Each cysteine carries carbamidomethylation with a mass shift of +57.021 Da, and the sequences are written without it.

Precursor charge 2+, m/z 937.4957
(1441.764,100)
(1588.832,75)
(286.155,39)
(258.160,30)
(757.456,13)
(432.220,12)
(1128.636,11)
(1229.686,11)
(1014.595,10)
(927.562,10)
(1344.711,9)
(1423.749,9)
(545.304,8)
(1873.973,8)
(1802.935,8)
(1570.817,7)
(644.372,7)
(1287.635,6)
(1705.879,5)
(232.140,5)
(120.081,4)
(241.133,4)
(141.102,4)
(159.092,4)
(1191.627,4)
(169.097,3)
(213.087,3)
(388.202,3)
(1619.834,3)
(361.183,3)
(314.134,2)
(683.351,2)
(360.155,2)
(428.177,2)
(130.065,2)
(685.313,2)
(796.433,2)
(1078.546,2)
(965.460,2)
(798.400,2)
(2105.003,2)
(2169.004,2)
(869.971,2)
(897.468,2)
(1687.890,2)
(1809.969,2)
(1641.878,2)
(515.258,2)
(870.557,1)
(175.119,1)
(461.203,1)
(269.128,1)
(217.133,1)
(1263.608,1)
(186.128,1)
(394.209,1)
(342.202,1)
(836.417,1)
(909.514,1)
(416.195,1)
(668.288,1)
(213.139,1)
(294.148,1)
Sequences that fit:
* WVFPDTNSGIIVLAEGR - 0.99
Molecular formula: C86H132N22O25
Monoisotopic mass: 1872.9734 Da
Mass error: +1.8 ppm
Backbone bonds with an ion: 15 of 16
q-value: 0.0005
Neutral mass: 1872.977 Da
Peaks accounted for:
(1441.764,100) y14
(1588.832,75) y15
(286.155,39) b2
(258.160,30) a2
(757.456,13) y7
(432.220,12) y4
(1128.636,11) y11
(1229.686,11) y12
(1014.595,10) y10
(927.562,10) y9
(1344.711,9) y13
(1423.749,9) y14-H2O
(545.304,8) y5
(1873.973,8) parent
(1802.935,8) ?
(1570.817,7) y15-H2O
(644.372,7) y6
(1287.635,6) ?
(1705.879,5) ?
(232.140,5) y2
(120.081,4) immonium F
(241.133,4) ?
(141.102,4) ?
(159.092,4) immonium W
(1191.627,4) ?
(169.097,3) ?
(213.087,3) PD internal
(388.202,3) ?
(1619.834,3) ?
(361.183,3) y3
(314.134,2) PDT internal
(683.351,2) ?
(360.155,2) FPD internal
(428.177,2) PDTN internal
(130.065,2) ?
(685.313,2) ?
(796.433,2) ?
(1078.546,2) ?
(965.460,2) ?
(798.400,2) ?
(2105.003,2) ?
(2169.004,2) ?
(869.971,2) ?
(897.468,2) ?
(1687.890,2) y16
(1809.969,2) ?
(1641.878,2) ?
(515.258,2) ?
(870.557,1) ?
(175.119,1) y1
(461.203,1) FPDT internal
(269.128,1) ?
(217.133,1) ?
(1263.608,1) ?
(186.128,1) ?
(394.209,1) ?
(342.202,1) ?
(836.417,1) ?
(909.514,1) ?
(416.195,1) ?
(668.288,1) ?
(213.139,1) ?
(294.148,1) ?

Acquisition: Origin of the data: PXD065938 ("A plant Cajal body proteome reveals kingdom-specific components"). The material is from Nicotiana benthamiana. Experimental condition: material: leaf nuclear fractions and isolated Cajal bodies; extract: fluorescence-activated sorted nuclei and particles, crosslink reversed; method: label-free, Orbitrap Exploris 480, top20 HCD; pooled peak list. The digestion used trypsin. Fragments with a clear isotope pattern were recalculated as singly charged ions.